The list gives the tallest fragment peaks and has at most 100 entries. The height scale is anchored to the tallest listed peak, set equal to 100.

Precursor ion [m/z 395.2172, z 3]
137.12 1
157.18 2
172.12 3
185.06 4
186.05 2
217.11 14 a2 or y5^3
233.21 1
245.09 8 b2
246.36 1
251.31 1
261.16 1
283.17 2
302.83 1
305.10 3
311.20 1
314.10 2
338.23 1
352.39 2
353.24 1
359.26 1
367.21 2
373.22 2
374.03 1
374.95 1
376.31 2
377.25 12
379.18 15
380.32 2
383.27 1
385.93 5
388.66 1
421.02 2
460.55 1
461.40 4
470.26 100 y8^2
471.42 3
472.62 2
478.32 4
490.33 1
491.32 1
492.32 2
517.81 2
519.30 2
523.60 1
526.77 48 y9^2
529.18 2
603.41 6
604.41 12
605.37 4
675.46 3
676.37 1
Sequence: MLFSGEEVK[+8.0142]K[+8.0142] - favoured, 65%
Precursor neutral mass: 1182.630 Da

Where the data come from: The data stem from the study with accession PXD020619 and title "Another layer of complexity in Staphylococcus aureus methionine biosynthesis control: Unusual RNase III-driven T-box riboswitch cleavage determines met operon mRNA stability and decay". Biological source: Staphylococcus aureus subsp. aureus str. Newman. Digest: trypsin. Ions fragmented via CID. Fragment tolerance: 0.5 m/z.